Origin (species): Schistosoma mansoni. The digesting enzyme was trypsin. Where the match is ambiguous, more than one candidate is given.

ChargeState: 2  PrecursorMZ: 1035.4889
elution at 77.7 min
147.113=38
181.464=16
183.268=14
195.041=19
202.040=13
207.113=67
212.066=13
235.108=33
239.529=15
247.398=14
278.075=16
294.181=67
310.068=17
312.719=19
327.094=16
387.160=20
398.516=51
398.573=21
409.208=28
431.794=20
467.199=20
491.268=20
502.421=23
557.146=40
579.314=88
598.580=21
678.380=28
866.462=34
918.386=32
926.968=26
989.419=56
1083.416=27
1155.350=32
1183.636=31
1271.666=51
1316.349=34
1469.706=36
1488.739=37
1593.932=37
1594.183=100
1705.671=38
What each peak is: 147.113 -> y1 | 294.181 -> y2 | 409.208 -> y3 | 579.314 -> y5 | 678.380 -> y6 | 866.462 -> y8 | 1183.636 -> y11 | 235.108 -> b2 | 207.113 -> a2
Proposed peptide: YADDSFTSAFVSTVGIDFK (90%)
Mods: none
Theoretical neutral mass: 2068.9630 Da
Backbone bonds with an ion: 8 of 18
Source protein: Ras-related protein Rab-3 (A0A5K4FFP1)
Protein's organism: Schistosoma mansoni
Order not fixed by the main ion series: Y1-A2, D3-S8, A9-V11, S12-T13, G15-I16